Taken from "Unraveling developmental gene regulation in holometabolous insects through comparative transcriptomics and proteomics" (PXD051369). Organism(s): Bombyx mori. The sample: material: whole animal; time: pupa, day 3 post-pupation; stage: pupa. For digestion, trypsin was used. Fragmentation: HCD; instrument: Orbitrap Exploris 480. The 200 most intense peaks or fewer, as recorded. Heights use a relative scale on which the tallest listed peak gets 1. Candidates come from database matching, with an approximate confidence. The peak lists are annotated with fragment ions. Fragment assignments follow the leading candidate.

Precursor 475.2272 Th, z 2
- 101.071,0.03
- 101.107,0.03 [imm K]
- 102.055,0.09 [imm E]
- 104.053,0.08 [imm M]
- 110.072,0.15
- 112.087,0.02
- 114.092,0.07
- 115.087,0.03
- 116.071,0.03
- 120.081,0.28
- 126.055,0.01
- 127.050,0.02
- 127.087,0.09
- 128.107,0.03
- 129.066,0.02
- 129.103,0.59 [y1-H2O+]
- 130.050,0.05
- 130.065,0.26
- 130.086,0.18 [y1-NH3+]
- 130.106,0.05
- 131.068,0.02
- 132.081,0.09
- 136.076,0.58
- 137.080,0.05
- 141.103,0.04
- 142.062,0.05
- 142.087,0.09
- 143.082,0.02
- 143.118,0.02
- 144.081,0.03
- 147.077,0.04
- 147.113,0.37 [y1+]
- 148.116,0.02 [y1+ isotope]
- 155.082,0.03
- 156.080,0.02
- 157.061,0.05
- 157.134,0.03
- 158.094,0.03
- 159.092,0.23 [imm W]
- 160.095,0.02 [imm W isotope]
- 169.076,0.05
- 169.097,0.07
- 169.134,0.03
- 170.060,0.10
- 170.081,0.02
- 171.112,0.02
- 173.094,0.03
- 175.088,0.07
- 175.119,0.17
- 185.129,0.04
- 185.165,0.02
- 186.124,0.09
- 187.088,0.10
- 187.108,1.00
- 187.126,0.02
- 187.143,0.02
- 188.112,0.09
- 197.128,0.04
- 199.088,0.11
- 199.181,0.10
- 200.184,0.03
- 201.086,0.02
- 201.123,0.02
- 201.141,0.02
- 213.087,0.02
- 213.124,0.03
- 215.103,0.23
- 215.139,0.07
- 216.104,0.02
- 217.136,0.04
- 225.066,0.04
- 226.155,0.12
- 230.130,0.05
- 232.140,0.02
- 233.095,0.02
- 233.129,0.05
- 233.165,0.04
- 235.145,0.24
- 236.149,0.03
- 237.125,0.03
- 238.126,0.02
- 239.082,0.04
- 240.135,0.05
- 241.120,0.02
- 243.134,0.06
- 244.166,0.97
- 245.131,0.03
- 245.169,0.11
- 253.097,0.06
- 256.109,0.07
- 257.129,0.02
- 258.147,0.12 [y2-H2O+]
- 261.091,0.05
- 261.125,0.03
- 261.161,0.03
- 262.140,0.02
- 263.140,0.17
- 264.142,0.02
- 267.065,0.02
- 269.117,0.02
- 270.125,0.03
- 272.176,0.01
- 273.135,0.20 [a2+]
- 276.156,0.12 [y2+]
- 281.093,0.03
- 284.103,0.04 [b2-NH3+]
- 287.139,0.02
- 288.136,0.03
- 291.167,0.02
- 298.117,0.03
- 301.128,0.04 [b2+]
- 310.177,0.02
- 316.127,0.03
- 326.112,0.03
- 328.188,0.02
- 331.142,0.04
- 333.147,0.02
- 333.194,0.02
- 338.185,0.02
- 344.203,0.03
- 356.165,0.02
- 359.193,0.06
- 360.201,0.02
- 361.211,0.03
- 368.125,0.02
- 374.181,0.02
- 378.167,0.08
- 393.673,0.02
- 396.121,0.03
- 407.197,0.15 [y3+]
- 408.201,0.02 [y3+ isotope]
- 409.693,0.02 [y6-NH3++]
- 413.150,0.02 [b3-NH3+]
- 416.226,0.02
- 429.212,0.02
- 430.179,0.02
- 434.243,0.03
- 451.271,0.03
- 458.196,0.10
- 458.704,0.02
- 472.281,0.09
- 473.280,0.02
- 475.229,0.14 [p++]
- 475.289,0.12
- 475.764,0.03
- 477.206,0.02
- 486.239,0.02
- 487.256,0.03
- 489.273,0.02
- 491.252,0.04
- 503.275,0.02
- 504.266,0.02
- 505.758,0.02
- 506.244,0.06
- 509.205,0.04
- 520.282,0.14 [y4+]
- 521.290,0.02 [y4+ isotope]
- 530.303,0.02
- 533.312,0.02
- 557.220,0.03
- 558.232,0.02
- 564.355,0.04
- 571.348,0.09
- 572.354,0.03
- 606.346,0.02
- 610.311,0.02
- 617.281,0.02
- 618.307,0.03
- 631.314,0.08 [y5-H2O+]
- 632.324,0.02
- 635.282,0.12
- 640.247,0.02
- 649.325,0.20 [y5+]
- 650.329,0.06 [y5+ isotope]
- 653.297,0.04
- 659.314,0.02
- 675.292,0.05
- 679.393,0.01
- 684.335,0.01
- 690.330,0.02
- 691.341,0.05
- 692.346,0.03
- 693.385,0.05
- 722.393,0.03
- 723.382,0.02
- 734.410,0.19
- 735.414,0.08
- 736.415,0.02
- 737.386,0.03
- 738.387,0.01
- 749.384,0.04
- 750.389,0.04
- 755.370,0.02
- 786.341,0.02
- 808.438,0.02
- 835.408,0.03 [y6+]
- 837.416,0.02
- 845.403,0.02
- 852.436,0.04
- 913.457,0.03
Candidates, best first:
1. NWEIMEK (95%)
Chemical formula: C42H64N10O13S | Monoisotopic mass: 948.4375 Da | Precursor mass error: +2.5 ppm | Intensity explained: 23% | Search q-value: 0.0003 | Precursor neutral mass: 948.440 Da